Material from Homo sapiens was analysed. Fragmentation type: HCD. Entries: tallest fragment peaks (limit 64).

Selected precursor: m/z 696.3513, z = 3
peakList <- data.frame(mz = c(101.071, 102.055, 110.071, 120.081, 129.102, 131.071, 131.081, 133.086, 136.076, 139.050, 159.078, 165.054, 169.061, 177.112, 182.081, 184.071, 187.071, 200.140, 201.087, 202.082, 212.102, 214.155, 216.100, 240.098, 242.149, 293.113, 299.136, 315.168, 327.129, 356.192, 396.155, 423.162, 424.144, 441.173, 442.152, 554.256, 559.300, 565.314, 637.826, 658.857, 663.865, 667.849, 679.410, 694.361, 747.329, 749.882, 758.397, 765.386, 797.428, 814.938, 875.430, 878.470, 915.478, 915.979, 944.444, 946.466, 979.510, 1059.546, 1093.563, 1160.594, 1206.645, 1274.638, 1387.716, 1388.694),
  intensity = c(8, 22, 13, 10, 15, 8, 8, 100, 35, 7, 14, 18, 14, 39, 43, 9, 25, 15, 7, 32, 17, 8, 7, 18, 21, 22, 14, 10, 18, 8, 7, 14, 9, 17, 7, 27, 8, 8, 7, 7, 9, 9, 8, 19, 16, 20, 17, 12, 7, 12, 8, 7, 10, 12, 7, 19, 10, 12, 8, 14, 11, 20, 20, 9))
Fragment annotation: 101.071 -> imm. Q | 102.055 -> a1 | 110.071 -> imm. H | 136.076 -> imm. Y | 159.078 -> a2 | 169.061 -> b2-H2O | 182.081 -> y1 | 184.071 -> SN-H2O internal | 187.071 -> b2 | 200.140 -> AK internal | 201.087 -> AE internal | 202.082 -> SN internal | 214.155 -> IQ-CO internal | 216.100 -> NT internal | 240.098 -> b3-H2O | 242.149 -> IQ internal | 293.113 -> y2-H2O | 315.168 -> SNI internal | 327.129 -> b4-H2O | 356.192 -> NIQ internal | 441.173 -> b5-H2O | 442.152 -> b5-NH3 | 554.256 -> b6-H2O | 637.826 -> y11++ | 694.361 -> y12++ | 747.329 -> y6 | 749.882 -> y13-NH3++ | 758.397 -> y13++ | 814.938 -> y14++ | 875.430 -> y7 | 915.478 -> y16++ | 915.979 -> y16++ 13C | 946.466 -> y8 | 979.510 -> y18++ | 1059.546 -> y9 | 1160.594 -> y10 | 1274.638 -> y11 | 1387.716 -> y12
Candidate: EGASNIQLNTIAKHIDAEY
Probability correct: 99%
Next best: n/a
PTMs: none
Molecular formula: C90H143N25O32
Monoisotopic mass: 2086.0331 Da
Intensity explained: 62%
Protein: Short/branched chain specific acyl-CoA dehydrogenase, mitochondrial (ACADSB, P45954)
Protein's organism: Homo sapiens
Observed mass: 2086.032 Da